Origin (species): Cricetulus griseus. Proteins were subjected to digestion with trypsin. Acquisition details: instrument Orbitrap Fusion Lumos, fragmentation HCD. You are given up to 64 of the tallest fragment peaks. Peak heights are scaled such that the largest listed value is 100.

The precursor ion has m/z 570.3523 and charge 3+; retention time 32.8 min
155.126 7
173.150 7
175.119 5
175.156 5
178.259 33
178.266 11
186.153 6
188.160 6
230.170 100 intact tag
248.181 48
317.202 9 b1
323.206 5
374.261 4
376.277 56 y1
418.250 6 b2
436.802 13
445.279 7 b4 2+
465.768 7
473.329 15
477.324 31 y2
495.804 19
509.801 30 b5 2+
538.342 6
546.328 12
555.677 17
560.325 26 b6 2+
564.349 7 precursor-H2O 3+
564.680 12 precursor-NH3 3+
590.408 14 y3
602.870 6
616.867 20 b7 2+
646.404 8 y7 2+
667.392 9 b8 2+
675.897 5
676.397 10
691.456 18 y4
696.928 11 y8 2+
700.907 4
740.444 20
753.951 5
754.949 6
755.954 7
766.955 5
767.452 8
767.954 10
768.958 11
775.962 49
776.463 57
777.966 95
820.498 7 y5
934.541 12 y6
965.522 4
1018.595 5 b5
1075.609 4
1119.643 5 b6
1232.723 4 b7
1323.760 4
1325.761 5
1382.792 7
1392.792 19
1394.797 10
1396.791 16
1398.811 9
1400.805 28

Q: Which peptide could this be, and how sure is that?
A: [TMT6plex]-STK[TMT6plex]NETITK[TMT6plex], secure, 99%